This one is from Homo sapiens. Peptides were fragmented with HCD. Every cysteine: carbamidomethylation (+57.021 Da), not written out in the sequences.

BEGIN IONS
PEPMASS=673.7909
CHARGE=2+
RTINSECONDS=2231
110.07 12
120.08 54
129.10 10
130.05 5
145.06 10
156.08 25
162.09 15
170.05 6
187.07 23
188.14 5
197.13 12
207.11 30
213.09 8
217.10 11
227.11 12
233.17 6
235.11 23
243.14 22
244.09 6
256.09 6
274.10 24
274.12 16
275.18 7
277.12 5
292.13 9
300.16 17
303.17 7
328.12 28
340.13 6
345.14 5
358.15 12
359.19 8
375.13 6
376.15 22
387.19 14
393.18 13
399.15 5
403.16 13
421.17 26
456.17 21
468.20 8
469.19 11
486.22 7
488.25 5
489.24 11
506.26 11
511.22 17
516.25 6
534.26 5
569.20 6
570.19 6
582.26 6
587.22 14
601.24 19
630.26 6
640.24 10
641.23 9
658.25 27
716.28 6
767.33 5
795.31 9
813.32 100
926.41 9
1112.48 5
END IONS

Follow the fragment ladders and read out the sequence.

The precursor appears at m/z 673.7909 with charge 2+; its neutral mass is 1345.567 Da.

The y series is read from the C-terminus and starts from water plus a proton (19.018):
y1 156.08: +137.06 = H
y2 227.11: +71.03 = A
y4 486.22: +259.11 = a gap (could be C(+57.02) + V, or M + Q, in either order)
y5 601.24: +115.02 = D
y6 716.28: +115.04 = D
y7 813.32: +97.04 = P
y8 926.41: +113.09 = L/I
y? 1112.48: +186.07 = a gap (could be W, or A + D, or E + G, in either order)
The gap from the last y ion to the whole peptide (MH+) is 234.09, which corresponds to a gap (could be A + Y, or F + S, or H + P, in either order)

b fragments, read from the N-terminus, starting with one proton (1.007):
b2 235.11: +234.10 = a gap (could be A + Y, or F + S, or H + P, in either order)
b3 292.13: +57.02 = G
b4 421.17: +129.04 = E
b5 534.26: +113.09 = L/I

These steps get as far as <gap 234.10>GELPDD<gap 259.11>AH, leaving the gaps open. L = Leu or Ile.

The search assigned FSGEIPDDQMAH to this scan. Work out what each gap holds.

Gap 234.10 -> FS (234.100)
Gap 259.11 -> QM (259.099)
The peptide's calculated mass is 1345.561 Da.

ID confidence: 99%
Assigned peaks:
813.32 y(7)
120.08 F immonium
207.11 a(2)
328.12 internal PDD
658.25 internal PDDQMA
421.17 b(4)
156.08 y(1)
274.10 internal SGE
187.07 internal GE
235.11 b(2)
243.14 internal EI
456.17 internal PDDQ
601.24 y(5)
300.16 internal GEI
274.12 b(3)-H2O
587.22 internal PDDQM
387.19 internal SGEI
403.16 b(4)-H2O
393.18 a(4)
110.07 H immonium
227.11 y(2)
506.26 a(5)
217.10 b(2)-H2O
469.19 y(4)-NH3
145.06 internal SG
926.41 y(8)
292.13 b(3)
795.31 y(7)-H2O
213.09 internal PD
468.20 y(4)-H2O
486.22 y(4)
516.25 b(5)-H2O
716.28 y(6)
256.09 internal SGE-H2O
244.09 internal DQ
534.26 b(5)
1112.48 y(10)